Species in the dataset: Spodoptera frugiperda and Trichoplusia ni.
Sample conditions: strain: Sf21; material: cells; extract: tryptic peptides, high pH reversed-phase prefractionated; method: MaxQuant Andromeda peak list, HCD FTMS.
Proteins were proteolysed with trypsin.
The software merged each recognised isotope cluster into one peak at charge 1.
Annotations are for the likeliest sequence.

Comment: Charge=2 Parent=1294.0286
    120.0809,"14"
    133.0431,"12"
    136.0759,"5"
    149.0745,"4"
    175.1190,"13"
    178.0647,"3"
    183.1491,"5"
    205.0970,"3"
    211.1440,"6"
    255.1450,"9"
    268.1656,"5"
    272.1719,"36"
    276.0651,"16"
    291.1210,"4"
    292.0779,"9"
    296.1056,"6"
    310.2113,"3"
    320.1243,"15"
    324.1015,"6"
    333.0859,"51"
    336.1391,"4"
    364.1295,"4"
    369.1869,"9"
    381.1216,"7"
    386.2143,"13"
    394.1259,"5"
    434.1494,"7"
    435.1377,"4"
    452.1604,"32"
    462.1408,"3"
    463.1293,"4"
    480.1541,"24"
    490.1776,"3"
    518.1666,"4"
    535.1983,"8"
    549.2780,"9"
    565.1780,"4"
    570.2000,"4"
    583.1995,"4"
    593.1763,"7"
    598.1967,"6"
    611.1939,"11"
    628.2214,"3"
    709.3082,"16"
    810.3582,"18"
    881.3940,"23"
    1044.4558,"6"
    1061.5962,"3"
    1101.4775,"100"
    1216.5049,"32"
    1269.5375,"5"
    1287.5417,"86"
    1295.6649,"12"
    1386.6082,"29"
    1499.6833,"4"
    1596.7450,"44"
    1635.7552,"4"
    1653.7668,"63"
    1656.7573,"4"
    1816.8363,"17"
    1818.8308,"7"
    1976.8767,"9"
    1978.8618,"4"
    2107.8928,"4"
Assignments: {"120.0809": "immonium F", "133.0431": "a1", "136.0759": "immonium Y", "175.1190": "y1", "183.1491": "internal PL-CO", "205.0970": "internal GF", "211.1440": "internal PL", "255.1450": "y2-NH3", "268.1656": "internal GPL", "272.1719": "y2", "276.0651": "b2", "292.0779": "internal MC[Carbamidomethyl]", "296.1056": "internal C[Carbamidomethyl]Y-CO", "310.2113": "internal PLV", "320.1243": "internal DGF", "324.1015": "internal C[Carbamidomethyl]Y", "333.0859": "b3", "336.1391": "internal GFM", "369.1869": "y3-NH3", "381.1216": "internal C[Carbamidomethyl]YG", "386.2143": "y3", "452.1604": "a4", "462.1408": "b4-H2O", "480.1541": "b4", "535.1983": "internal C[Carbamidomethyl]YNP", "549.2780": "y4", "583.1995": "a5", "611.1939": "b5", "709.3082": "y5", "810.3582": "y6", "881.3940": "y7", "1044.4558": "y8", "1101.4775": "y9", "1216.5049": "y10", "1269.5375": "y11-H2O", "1287.5417": "y11", "1386.6082": "y12", "1499.6833": "y13", "1596.7450": "y14", "1635.7552": "y15-H2O", "1653.7668": "y15", "1816.8363": "y16", "1976.8767": "y17", "2107.8928": "y18"}
Suggested sequence: C[Carbamidomethyl]DGFMC[Carbamidomethyl]YGPLVADGYATC[Carbamidomethyl]YNPR
Confidence in the match: confident
Other possibilities: none
Formula: C111H159N29O35S4; Precursor mass error: -0.4 ppm; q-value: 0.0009; Precursor neutral mass: 2586.043 Da